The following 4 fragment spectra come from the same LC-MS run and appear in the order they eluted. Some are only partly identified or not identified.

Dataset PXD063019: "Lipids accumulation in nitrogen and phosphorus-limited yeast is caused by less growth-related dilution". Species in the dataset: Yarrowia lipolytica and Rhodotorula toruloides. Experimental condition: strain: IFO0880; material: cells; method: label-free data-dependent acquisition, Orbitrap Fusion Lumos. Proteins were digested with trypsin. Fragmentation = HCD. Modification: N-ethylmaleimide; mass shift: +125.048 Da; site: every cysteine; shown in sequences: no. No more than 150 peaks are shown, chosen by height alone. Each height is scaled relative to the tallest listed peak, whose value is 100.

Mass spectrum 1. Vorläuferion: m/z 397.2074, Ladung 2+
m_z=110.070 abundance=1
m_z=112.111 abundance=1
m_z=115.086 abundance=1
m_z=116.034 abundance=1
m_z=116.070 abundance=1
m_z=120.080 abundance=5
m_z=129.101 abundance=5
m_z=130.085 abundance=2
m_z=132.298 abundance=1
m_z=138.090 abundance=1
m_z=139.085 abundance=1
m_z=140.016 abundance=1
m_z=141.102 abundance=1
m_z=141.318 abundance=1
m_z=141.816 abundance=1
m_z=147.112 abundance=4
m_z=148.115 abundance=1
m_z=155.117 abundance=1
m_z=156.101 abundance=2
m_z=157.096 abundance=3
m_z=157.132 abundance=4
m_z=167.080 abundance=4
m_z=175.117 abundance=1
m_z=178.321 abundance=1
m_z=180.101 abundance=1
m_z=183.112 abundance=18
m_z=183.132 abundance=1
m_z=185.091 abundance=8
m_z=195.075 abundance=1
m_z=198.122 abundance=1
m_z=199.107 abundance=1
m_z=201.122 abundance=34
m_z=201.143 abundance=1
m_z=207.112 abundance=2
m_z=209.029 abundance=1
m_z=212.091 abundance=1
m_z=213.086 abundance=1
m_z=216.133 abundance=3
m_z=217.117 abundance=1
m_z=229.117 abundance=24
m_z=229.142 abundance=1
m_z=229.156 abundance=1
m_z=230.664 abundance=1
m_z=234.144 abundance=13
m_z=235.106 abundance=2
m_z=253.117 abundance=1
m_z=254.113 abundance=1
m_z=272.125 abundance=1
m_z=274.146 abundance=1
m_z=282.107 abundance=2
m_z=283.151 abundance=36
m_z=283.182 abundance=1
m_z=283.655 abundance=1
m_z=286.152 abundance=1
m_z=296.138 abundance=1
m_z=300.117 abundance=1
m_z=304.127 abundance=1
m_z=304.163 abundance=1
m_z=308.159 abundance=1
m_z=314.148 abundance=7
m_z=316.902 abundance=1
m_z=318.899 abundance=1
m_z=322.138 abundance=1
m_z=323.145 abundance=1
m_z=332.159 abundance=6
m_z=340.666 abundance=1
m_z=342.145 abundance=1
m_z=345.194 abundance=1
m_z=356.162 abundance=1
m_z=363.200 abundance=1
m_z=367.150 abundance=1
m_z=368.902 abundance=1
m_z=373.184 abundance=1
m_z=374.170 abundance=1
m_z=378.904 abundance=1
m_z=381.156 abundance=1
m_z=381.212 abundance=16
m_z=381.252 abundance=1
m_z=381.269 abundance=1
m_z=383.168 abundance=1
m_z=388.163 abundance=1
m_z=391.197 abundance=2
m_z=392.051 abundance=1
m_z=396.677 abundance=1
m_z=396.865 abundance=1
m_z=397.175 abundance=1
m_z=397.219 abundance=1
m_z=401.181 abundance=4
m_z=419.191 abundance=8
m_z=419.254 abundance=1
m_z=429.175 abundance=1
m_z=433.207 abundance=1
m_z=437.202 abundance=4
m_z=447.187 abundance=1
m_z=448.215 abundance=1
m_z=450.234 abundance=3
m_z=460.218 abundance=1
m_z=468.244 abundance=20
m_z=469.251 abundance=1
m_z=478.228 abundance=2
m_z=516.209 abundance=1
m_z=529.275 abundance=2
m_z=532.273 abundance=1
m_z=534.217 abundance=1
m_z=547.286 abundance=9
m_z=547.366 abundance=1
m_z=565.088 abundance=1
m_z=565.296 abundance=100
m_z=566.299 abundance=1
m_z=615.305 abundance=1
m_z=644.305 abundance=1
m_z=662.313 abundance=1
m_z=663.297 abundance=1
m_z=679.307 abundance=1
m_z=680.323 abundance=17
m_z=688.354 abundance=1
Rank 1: IDPSFSK
Assignment confidence: confident, 98%
Alternative assignments: none close
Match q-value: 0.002
Annotation: 120.080 imm. F | 129.101 y1-H2O | 130.085 y1-NH3 | 147.112 y1 | 148.115 y1 13C | 157.096 int. PS-CO | 167.080 int. PS-H2O | 185.091 int. PS | 201.122 a2 | 207.112 int. SF-CO | 213.086 int. DP | 216.133 y2-H2O | 217.117 y2-NH3 | 229.117 b2 | 234.144 y2 | 235.106 int. SF | 274.146 y5-H2O++ | 282.107 int. DPS-H2O | 283.151 y5++ | 283.655 y5++ 13C | 300.117 int. DPS | 304.127 int. SFS-H2O | 308.159 b3-H2O | 314.148 int. PSF-H2O | 322.138 int. SFS | 332.159 int. PSF | 340.666 y6++ | 363.200 y3-H2O | 381.212 y3 | 419.191 int. PSFS | 447.187 int. DPSF | 450.234 y4-H2O | 468.244 y4 | 469.251 y4 13C | 547.286 y5-H2O | 565.296 y5 | 566.299 y5 13C | 662.313 y6-H2O | 663.297 y6-NH3 | 680.323 y6

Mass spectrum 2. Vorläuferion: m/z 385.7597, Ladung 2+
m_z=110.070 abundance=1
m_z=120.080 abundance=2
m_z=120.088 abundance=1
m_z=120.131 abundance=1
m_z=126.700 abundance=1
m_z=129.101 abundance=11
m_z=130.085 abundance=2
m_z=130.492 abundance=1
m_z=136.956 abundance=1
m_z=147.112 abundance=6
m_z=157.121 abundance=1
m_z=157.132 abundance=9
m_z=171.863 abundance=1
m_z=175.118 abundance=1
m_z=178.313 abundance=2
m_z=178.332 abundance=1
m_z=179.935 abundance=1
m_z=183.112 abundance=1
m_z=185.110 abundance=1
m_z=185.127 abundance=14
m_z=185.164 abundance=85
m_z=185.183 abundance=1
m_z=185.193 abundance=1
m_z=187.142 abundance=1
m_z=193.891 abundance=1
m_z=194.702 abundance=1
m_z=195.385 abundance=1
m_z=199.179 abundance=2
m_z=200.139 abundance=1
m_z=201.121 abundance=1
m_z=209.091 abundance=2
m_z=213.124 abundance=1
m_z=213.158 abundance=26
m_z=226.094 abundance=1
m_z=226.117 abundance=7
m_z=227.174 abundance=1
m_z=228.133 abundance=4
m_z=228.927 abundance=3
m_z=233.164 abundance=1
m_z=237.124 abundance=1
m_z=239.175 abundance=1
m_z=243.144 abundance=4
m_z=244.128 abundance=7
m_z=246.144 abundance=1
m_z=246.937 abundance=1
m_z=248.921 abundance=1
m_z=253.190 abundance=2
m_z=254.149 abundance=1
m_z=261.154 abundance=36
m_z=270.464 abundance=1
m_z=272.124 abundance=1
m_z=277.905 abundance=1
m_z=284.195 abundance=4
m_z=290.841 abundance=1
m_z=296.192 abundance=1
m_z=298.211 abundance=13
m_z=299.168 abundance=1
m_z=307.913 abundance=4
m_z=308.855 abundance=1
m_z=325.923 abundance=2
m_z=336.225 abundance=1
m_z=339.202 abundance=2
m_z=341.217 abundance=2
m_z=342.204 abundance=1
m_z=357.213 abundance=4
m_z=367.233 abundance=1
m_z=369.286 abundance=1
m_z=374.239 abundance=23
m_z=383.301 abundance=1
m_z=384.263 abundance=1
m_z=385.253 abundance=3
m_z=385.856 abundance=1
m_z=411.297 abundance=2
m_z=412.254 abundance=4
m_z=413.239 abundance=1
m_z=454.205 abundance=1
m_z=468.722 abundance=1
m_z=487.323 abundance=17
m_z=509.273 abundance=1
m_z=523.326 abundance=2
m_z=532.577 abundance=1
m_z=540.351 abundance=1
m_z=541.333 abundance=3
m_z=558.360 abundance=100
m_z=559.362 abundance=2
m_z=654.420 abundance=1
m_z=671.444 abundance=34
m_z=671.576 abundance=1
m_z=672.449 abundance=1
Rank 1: VLALLNK
Assignment confidence: probable, 95%
Alternative assignments: none close
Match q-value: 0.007
Annotation: 129.101 y1-H2O | 130.085 y1-NH3 | 147.112 y1 | 157.132 int. LA-CO | 185.127 int. LA | 185.164 a2 | 199.179 int. LL-CO | 200.139 int. LN-CO | 213.158 b2 | 227.174 int. LL | 228.133 int. LN | 243.144 y2-H2O | 244.128 y2-NH3 | 261.154 y2 | 284.195 b3 | 298.211 int. LAL | 336.225 y6++ | 341.217 int. LLN | 357.213 y3-NH3 | 374.239 y3 | 411.297 int. LALL | 412.254 int. ALLN | 487.323 y4 | 541.333 y5-NH3 | 558.360 y5 | 559.362 y5 13C | 654.420 y6-NH3 | 671.444 y6 | 672.449 y6 13C

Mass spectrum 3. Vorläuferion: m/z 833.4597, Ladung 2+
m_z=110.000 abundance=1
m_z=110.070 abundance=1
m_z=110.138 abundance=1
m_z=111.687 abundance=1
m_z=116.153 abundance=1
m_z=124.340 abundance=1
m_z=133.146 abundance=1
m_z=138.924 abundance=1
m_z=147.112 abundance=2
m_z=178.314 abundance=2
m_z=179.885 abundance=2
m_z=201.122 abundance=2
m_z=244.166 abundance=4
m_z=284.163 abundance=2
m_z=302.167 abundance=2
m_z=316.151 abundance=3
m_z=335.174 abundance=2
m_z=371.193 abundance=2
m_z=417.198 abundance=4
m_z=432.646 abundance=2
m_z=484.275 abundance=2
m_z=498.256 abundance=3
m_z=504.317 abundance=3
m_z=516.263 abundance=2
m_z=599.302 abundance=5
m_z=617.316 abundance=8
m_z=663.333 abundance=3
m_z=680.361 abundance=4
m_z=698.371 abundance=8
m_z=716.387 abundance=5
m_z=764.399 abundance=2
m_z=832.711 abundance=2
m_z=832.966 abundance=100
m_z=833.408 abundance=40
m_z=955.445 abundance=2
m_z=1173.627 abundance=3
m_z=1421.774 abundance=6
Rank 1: no confident match

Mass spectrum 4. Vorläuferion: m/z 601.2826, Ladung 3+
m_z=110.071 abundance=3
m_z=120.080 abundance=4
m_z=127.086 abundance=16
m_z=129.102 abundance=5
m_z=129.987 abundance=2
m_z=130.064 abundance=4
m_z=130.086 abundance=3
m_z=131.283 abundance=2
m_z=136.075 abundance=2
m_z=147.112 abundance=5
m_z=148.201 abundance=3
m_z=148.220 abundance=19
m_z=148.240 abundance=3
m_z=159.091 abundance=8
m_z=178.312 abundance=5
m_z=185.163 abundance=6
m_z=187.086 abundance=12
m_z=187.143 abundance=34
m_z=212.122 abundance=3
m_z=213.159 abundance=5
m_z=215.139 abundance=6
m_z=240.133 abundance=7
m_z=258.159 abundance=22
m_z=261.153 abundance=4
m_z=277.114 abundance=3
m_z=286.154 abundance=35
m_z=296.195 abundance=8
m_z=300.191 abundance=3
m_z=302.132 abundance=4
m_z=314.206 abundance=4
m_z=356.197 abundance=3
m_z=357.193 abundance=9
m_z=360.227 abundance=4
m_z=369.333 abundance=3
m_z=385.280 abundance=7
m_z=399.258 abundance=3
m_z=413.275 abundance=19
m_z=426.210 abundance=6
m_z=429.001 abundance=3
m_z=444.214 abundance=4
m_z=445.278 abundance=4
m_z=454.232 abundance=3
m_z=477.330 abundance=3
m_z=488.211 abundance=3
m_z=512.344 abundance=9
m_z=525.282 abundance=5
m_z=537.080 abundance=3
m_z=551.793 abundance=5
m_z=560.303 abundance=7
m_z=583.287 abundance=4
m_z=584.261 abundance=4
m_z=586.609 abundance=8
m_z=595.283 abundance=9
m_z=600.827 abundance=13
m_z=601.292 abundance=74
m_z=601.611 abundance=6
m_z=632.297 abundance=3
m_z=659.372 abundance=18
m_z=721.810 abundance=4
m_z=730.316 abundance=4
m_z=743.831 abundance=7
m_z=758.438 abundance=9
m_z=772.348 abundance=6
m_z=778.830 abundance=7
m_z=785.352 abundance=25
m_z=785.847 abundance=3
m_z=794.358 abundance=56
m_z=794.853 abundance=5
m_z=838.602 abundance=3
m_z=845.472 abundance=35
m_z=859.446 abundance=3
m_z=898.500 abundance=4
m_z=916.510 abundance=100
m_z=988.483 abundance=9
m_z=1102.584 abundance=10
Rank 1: no peptide assigned
Part of the spectrum fits: VWASVVDALNK (2+), giving 147.112 y1 | 261.153 y2 | 286.154 b2 | 357.193 b3 | 445.278 y4 | 560.303 y5 | 659.372 y6 | 758.438 y7 | 845.472 y8 | 916.510 y9 | 1102.584 y10